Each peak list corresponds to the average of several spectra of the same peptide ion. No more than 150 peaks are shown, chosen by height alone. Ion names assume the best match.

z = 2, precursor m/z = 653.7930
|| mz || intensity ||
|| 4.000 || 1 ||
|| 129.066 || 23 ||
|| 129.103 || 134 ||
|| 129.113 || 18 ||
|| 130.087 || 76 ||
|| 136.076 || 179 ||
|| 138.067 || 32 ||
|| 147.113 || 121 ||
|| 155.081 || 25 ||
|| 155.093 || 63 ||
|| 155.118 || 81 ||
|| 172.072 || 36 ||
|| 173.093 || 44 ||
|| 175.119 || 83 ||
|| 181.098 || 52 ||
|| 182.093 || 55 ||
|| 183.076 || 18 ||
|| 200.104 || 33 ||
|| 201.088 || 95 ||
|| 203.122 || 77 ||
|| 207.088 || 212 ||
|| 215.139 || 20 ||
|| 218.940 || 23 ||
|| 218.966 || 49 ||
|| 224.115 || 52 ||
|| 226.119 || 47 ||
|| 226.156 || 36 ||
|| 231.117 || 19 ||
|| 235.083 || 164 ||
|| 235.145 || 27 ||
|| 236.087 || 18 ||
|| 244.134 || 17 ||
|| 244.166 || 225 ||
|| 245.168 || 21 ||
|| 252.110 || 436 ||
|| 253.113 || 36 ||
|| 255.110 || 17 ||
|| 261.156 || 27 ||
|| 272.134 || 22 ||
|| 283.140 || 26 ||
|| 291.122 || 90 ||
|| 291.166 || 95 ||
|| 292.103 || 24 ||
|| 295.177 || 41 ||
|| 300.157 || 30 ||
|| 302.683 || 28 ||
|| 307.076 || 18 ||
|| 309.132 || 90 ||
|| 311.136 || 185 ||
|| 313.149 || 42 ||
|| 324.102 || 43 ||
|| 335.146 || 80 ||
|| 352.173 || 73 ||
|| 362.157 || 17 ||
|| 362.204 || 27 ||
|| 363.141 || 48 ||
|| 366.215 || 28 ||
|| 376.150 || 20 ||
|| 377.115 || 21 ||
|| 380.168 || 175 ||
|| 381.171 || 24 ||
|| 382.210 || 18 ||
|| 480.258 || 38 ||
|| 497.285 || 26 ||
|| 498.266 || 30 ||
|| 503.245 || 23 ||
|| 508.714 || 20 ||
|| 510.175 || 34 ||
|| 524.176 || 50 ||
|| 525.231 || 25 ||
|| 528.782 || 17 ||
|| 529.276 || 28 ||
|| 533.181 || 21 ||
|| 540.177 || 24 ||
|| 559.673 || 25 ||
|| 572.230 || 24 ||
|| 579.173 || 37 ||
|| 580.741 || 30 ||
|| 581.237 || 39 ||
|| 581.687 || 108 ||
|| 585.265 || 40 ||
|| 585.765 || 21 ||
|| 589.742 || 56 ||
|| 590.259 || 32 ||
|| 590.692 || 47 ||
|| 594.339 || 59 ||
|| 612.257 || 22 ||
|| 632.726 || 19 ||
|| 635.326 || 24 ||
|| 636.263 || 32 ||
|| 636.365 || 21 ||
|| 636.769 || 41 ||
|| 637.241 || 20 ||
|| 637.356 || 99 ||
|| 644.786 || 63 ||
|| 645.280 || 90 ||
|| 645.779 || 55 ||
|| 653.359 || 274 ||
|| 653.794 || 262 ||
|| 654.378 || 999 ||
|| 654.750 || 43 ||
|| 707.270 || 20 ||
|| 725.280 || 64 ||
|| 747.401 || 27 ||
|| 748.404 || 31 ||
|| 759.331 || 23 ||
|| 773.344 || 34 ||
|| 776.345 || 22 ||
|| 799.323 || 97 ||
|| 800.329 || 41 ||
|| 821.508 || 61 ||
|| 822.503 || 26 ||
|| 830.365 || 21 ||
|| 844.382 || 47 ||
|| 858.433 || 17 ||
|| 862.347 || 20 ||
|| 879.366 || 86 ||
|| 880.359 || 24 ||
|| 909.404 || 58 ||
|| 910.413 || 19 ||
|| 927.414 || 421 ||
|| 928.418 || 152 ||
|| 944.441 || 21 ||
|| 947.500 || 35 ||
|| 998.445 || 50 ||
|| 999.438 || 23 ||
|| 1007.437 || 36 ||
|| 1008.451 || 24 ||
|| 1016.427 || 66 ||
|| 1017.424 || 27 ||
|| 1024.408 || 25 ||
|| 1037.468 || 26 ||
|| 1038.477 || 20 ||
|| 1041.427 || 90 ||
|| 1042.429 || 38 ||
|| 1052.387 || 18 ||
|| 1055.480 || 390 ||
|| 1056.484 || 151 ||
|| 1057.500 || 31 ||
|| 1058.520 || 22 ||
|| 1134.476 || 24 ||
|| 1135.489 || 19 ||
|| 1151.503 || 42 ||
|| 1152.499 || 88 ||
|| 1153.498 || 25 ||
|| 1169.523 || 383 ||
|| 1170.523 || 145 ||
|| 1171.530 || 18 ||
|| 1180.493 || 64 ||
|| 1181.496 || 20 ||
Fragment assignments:
m/z 147.11: y1+
m/z 291.17: y3+
m/z 525.23: y5+
m/z 612.26: y6+
m/z 759.33: y7+
m/z 830.37: y8+
m/z 927.41: y9+
m/z 1055.48: y11+
m/z 1169.52: y12+
m/z 585.27: y12++
m/z 252.11: b2+
m/z 309.13: b3+
m/z 380.17: b4+
m/z 1016.43: b10+
m/z 508.71: b10++
m/z 580.74: b12++
m/z 129.10: y1-H2O+
m/z 130.09: y1-NH3+
m/z 909.40: y9-H2O+
m/z 1037.47: y11-H2O+
m/z 1151.50: y12-H2O+
m/z 1152.50: y12-NH3+
m/z 235.08: b2-NH3+
m/z 291.12: b3-H2O+
m/z 292.10: b3-NH3+
m/z 362.16: b4-H2O+
m/z 363.14: b4-NH3+
m/z 572.23: b12-NH3++
m/z 224.12: a2+
m/z 352.17: a4+
m/z 644.79: parent-H2O++
m/z 645.28: parent-NH3++
m/z 653.79: parent++
m/z 129.07: internal-GA
m/z 172.07: internal-NG
m/z 226.12: internal-GAP
m/z 236.09: b2-NH3+ iso1
m/z 253.11: b2+ iso1
m/z 381.17: b4+ iso1
m/z 581.24: b12++ iso1
m/z 585.77: y12++ iso1
m/z 645.78: parent-NH3++ iso1
m/z 910.41: y9-H2O+ iso1
m/z 928.42: y9+ iso1
m/z 1017.42: b10+ iso1
m/z 1038.48: y11-H2O+ iso1
m/z 1056.48: y11+ iso1
m/z 1057.50: y11+ iso2
m/z 1058.52: y11+ iso3
m/z 1153.50: y12-NH3+ iso1
m/z 1170.52: y12+ iso1
m/z 1171.53: y12+ iso2
Putative IDs:
1. HNGAPAFSPDGSK + a sodium ion in place of a proton (+21.982 Da) (site open) | 99%
Taxon: Escherichia coli

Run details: Species of origin: Escherichia coli. Fragmentation was carried out by HCD.